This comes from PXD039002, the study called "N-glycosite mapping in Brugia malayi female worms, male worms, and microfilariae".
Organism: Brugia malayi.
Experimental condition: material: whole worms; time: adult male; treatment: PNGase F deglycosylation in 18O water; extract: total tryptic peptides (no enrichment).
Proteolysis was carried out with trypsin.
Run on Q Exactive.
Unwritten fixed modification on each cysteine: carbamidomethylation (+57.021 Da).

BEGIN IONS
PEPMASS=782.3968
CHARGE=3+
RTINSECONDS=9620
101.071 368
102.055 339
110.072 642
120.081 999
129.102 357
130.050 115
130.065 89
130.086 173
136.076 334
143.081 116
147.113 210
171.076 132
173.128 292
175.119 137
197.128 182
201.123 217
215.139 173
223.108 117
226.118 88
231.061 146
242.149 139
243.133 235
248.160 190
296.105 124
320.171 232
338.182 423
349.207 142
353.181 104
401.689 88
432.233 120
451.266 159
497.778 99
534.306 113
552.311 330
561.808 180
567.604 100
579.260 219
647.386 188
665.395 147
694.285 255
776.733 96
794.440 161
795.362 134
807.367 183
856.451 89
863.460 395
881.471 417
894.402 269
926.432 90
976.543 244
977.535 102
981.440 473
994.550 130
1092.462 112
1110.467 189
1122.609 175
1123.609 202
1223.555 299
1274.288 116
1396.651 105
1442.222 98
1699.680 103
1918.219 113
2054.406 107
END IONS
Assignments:
y1 +K	147.113
y2 +T	248.160
y3 +T	349.207
y5 +DD	579.260
y6 +D	694.285
y7 +I	807.367
y8 +S	894.402
y9 +S	981.440
y10 +E	1110.467
y11 +L	1223.555
b2 +SL	201.123
b3 +H	338.182
b4 +L	451.266
b5 +T	552.311
b6 +L	665.395
b7 +E	794.440
b8 +S	881.471
b9 +L	994.550
b9(2+)	497.778
b10 +Q	1122.609
b10(2+)	561.808
y1-H2O	129.102
y1-NH3	130.086
y10-H2O	1092.462
b3-H2O	320.171
b5-H2O	534.306
b6-H2O	647.386
b8-H2O	863.460
b8-H2O(2+)	432.233
b9-H2O	976.543
a2	173.128
internal LT-H2O	197.128
internal LT	215.139
internal DD	231.061
internal LQ	242.149
internal LE	243.133
immonium Q	101.071
immonium E	102.055
immonium H	110.072
b10 iso1	1123.609
Match: SLHLTLESLQLESSIDDDTTK
ID confidence: almost certain, 99%
Mods: none | Calculated mass: 2344.1646 Da | Precursor mass error: +1.7 ppm | Intensity explained: 72% | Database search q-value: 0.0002 | Protein match: BMA-LAM-3 (bma-lam-3, A0A0I9N666)